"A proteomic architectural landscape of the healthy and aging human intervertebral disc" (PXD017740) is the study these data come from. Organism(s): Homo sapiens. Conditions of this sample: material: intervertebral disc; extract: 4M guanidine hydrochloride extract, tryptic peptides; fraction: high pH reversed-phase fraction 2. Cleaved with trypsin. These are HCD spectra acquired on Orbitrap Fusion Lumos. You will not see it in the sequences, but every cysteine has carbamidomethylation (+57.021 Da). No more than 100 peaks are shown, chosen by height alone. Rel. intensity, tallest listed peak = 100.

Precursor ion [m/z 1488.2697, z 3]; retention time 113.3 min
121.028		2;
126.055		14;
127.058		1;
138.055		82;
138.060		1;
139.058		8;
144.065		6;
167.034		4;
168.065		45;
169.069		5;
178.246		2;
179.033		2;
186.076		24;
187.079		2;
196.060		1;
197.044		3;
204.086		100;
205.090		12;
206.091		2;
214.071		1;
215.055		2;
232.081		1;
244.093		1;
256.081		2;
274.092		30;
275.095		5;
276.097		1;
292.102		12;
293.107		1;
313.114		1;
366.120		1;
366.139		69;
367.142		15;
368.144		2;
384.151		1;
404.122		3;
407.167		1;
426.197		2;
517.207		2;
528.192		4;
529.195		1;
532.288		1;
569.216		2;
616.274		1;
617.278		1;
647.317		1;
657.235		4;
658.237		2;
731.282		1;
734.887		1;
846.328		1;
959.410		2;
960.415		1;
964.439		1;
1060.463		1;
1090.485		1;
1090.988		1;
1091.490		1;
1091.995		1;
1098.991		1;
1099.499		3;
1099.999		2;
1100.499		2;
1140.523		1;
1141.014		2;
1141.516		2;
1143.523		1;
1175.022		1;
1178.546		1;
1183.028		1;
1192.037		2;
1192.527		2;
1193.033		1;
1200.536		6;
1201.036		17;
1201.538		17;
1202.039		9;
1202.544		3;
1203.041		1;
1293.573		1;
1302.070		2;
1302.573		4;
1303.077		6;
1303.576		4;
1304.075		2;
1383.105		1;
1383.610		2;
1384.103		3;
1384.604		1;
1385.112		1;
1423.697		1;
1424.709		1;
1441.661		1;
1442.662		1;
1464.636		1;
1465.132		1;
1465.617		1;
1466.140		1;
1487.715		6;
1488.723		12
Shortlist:
#1 DQCIVDDITYNVNDTFHK plus an N-glycan near 2264 Da; its composition is open, taking the precursor as the M+2 isotope peak [highly likely]
Neutral mass: 4461.787 Da
Labelled peaks: 138.055 = HexNAc fragment oxonium, 139.058 = HexNAc fragment oxonium+i, 144.065 = HexNAc fragment oxonium, 168.065 = HexNAc-2H2O oxonium, 169.069 = HexNAc-2H2O oxonium+i, 186.076 = HexNAc-H2O oxonium, 187.079 = HexNAc-H2O oxonium+i, 204.086 = HexNAc oxonium, 205.090 = HexNAc oxonium+i, 206.091 = HexNAc oxonium+2i, 366.139 = HexHexNAc oxonium, 367.142 = HexHexNAc oxonium+i, 368.144 = HexHexNAc oxonium+2i, 404.122 = b_3, 517.207 = b_4, 528.192 = Hex2HexNAc oxonium, 529.195 = Hex2HexNAc oxonium+i, 532.288 = y_4, 616.274 = b_5, 617.278 = b_5+i, 959.410 = b_8, 960.415 = b_8+i, 1098.991 = Y0(2+), 1200.536 = Y1(2+), 1302.070 = Y2(2+), 1302.573 = Y2(2+)+i, 1303.077 = Y2(2+)+2i, 1303.576 = Y2(2+)+3i